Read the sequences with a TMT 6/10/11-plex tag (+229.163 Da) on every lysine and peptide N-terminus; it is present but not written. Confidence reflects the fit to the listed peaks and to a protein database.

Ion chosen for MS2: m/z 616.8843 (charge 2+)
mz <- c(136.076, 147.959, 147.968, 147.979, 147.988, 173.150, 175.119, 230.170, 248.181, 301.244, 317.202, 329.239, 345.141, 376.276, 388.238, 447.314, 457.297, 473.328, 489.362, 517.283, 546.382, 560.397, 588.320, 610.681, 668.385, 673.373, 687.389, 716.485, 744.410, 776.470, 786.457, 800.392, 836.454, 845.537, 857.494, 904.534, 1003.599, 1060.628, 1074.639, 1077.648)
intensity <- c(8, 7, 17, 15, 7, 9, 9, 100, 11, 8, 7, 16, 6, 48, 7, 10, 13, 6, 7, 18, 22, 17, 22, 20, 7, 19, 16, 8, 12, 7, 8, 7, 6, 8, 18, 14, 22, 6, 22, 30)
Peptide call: SAEAVGLK (99%)
Modifications: only the fixed ones
Molecular formula: C49[13C]8H99N11[15N]2O16
Mass error: -0.1 ppm
Matched intensity: 47%
Cleavages seen: 7 of 7
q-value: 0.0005
Protein match: Replication protein A subunit (RPA1, A0A8P0TI45)
Measured neutral mass: 1231.754 Da
Peak annotations: 230.170 cleaved tag; 317.202 b(1)+; 376.276 y(1)+; 388.238 b(2)+; 489.362 y(2)+; 517.283 b(3)+; 546.382 y(3)+; 588.320 b(4)+; 687.389 b(5)+; 716.485 y(5)+; 744.410 b(6)+; 845.537 y(6)+; 857.494 b(7)+

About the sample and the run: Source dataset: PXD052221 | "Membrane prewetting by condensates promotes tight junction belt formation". The sample is from Canis lupus familiaris. Sample conditions: strain: MDCK-II. The digest was prepared with trypsin. MS used: Orbitrap Fusion Lumos.